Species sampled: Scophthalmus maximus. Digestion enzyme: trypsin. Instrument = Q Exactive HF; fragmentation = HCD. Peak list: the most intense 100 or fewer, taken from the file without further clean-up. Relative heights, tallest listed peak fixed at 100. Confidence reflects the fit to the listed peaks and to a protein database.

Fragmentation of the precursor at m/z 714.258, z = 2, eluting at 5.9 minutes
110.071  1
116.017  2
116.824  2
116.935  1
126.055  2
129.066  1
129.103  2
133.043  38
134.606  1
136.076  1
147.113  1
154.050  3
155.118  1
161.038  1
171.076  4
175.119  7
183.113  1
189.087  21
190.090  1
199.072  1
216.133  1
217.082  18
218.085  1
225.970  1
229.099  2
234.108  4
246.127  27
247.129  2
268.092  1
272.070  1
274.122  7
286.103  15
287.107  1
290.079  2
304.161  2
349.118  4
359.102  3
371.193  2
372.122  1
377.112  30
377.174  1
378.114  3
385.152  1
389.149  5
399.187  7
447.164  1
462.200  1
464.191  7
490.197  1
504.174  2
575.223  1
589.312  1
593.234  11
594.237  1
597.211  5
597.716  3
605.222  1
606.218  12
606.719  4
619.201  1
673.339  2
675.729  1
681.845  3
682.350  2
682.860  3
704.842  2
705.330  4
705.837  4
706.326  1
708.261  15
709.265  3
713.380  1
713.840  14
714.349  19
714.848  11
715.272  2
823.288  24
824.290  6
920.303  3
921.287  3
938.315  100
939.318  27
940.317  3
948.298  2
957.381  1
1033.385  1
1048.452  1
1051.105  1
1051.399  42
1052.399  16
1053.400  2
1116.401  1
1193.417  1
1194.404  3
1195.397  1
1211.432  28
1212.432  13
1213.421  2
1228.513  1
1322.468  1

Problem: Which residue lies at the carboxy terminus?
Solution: Arginine [R].

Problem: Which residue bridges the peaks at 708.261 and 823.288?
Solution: Observed 115.027, residue mass 115.027, matched to aspartate (D).

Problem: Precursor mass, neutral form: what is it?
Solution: Take the m/z, subtract 1.00728, multiply what remains by 2, and you get 1426.501 Da.

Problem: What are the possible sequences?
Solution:
* SEC[+57.0215]IDDDEC[+57.0215]ER, confident, 99%

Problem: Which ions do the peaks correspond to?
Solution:
175.119	y1
304.161	y2
464.191	y3
593.234	y4
708.261	y5
823.288	y6
938.315	y7
1051.399	y8
1211.432	y9
606.218	y9(2+)
217.082	b2
377.112	b3
490.197	b4
605.222	b5
447.164	y3-17
575.223	y4-18
920.303	y7-18
921.287	y7-17
1033.385	y8-18
1193.417	y9-18
1194.404	y9-17
597.211	y9-18(2+)
1322.468	y10-18
199.072	b2-18
359.102	b3-18
189.087	a2
349.118	a3
462.200	a4
246.127	int C[+57.0215]I-28
272.070	int EC[+57.0215]-18
274.122	int C[+57.0215]I
290.079	int EC[+57.0215]
389.149	int C[+57.0215]ID
504.174	int C[+57.0215]IDD
133.043	imm. C(cam)
190.090	a2 isotope
218.085	b2 isotope
247.129	int C[+57.0215]I-28 isotope
378.114	b3 isotope
594.237	y4 isotope
597.716	y9-18(2+) isotope
606.719	y9(2+) isotope
709.265	y5 isotope
824.290	y6 isotope
939.318	y7 isotope
940.317	y7 2nd isotope
1052.399	y8 isotope
1053.400	y8 2nd isotope
1195.397	y9-17 isotope
1212.432	y9 isotope

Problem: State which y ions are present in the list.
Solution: y1, y2, y3, y4, y5, y6, y7, y8 and y9.

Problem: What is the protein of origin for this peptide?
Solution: Fibrillin-1 (SMAX5B_012734, A0A2U9BBN6), residues 527 to 537; the same sequence is also encoded elsewhere (other genes: 1).

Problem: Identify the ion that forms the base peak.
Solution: m/z 938.315 = y7; the last 7 residues (DDDECER), charge 1+.

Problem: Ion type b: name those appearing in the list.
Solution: b2, b3, b4 and b5.